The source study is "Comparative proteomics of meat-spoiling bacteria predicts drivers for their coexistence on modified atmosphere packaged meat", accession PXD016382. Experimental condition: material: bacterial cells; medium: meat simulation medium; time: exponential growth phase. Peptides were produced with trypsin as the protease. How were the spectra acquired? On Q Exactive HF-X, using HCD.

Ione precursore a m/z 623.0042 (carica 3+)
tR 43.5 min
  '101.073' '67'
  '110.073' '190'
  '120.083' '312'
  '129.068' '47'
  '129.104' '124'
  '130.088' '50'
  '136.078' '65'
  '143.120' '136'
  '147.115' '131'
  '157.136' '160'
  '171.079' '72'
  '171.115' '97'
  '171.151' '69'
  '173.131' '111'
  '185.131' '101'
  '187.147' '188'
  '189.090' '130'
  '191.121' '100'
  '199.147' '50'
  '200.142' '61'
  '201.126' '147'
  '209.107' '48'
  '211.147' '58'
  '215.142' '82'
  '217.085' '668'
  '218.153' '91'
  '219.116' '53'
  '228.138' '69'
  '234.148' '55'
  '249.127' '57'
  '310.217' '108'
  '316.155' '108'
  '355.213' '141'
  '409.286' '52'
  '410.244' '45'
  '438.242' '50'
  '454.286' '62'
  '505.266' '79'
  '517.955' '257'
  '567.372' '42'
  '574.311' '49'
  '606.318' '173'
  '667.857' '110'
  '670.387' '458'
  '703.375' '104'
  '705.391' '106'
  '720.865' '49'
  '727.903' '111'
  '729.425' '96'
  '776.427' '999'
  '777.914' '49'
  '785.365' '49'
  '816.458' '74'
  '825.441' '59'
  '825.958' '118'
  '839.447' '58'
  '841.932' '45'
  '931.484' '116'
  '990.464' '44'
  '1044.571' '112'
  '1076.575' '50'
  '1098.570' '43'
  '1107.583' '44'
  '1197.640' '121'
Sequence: TDVPDFRPGDTVIVHAK [99%]
Modifications: none; Chemical formula: C83H131N23O26; Theoretical neutral mass: 1865.9636 Da; Precursor error: +14.6 ppm; Matched intensity: 55%; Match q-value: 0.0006; Species: Brochothrix thermosphacta; Precursor neutral mass: 1865.991 Da; Order not shown by the fragments: T1-D2, F6-V12
Ion assignments:
110.07: imm H
120.08: imm F
129.10: y1-H2O
130.09: y1-NH3
147.12: y1
189.09: a2
200.14: y2-H2O
201.13: y2-NH3
209.11: internal HA
217.09: b2
218.15: y2
316.16: b3
355.21: y3
454.29: y4
517.96: y14+++
567.37: y5
670.39: y12++
727.90: y13++
776.43: y14++
825.96: y15++
Probable co-eluting peptide: EFKDNGIDAVAVTGDVSK [z=3] - y2 234.15, y5 505.27, y6 606.32, y7 705.39, b9 990.46